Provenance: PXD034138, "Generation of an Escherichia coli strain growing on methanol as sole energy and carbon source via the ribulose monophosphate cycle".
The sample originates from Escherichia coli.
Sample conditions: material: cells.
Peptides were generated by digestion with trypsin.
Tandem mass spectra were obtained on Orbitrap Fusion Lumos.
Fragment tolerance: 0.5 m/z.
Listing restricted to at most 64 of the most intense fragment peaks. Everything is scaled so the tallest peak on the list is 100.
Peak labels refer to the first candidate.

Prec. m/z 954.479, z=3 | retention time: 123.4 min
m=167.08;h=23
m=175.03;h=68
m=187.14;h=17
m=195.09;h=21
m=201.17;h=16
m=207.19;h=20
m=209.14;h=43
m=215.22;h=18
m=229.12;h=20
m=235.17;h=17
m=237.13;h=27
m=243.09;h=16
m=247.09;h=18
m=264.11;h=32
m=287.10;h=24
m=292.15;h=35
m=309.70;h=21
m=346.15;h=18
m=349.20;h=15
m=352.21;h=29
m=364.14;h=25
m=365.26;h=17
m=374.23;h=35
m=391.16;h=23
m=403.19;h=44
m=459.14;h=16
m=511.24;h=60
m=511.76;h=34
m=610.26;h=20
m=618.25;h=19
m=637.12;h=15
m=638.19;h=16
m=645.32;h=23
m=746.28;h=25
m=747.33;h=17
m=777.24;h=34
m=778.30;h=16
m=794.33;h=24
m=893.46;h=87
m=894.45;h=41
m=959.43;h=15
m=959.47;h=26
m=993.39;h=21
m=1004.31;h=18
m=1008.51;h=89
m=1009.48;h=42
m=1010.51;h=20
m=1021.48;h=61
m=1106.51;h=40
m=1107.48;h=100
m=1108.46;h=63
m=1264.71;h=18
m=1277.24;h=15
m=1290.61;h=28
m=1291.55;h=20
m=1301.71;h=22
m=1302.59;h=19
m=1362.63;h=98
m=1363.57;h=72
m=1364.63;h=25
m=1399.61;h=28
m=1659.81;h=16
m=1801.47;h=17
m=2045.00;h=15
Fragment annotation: 175.03 = y1, 403.19 = y3, 645.32 = y5, 746.28 = y6, 893.46 = y7, 1008.51 = y8, 1107.48 = y9, 1301.71 = y11, 638.19 = b5, 794.33 = b6, 1021.48 = b8, 511.24 = b8²⁺, 1362.63 = b11, 287.10 = y2-NH3, 777.24 = b6-NH3, 247.09 = a2, 610.26 = a5, 993.39 = a8, 1106.51 = a9, 778.30 = b6-NH3 isotope, 894.45 = y7 isotope, 1009.48 = y8 isotope, 1108.46 = y9 isotope, 1302.59 = y11 isotope, 1363.57 = b11 isotope
Candidates, best first:
  [Gln->pyro-Glu]-QYEPHRINIIDTPGHVDFTIEVER (high)
Modifications: cyclisation to pyroglutamate on the N-terminus; Intensity explained: 57%; Backbone bonds with an ion: 12 of 23; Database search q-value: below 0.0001; From protein: Elongation factor G (fusA, P0A6N0); Neutral mass: 2860.415 Da; Order not shown by the fragments: Q1-H5, I7-N8, I9-D11, T12-P13, G14-H15, I20-E21, V22-E23